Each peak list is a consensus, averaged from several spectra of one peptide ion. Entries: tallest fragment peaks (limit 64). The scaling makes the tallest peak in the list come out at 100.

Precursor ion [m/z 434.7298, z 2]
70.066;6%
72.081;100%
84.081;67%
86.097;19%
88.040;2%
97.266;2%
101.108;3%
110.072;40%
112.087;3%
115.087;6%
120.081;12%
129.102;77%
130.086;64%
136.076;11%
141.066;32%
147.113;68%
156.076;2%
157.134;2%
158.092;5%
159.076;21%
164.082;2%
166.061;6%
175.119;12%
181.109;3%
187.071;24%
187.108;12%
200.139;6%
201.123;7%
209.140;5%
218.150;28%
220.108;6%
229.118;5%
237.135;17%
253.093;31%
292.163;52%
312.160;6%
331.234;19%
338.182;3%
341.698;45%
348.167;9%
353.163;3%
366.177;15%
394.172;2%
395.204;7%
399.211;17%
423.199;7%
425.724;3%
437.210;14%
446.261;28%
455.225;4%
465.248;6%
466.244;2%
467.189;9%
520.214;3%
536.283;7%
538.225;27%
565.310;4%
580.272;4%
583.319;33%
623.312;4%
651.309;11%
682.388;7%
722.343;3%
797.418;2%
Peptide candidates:
* ADVHDIAK - 99%
Modifications: none | Bonds covered: 7 of 7 | Protein match: Flavodoxin 1 (fldA, P61949) | Position in protein: 31-38 | Order not fixed by the main ion series: none
Annotated peaks:
Imm-V 72.08
y1-18 129.10
y1 147.11
Imm-K-17 84.08
y1-17 130.09
y5^2 292.16
y6^2 341.70
Imm-H 110.07
y5 583.32
int(HD) 253.09
y2 218.15
y4 446.26
b5 538.23
b2 187.07
a2 159.08
y3 331.23
Imm-L/I 86.10
int(VH) 237.14
y7^2 399.21
int(HDI) 366.18
int(HDIA) 437.21
b6 651.31
int(DVHD) 467.19
b4 423.20
y2-17 201.12
a4 395.20
y6 682.39
y2-18 200.14
int(VHDI) 465.25
int(VH-28) 209.14
int(DI) 229.12
a6 623.31
y5-18 565.31
b7 722.34
b5-18 520.21
Imm-K 101.11
precursor-18^2 425.72
y7 797.42
int(VHDI)+i 466.24
Imm-D 88.04

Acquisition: The sample is from Escherichia coli. For these spectra the fragmentation method was HCD.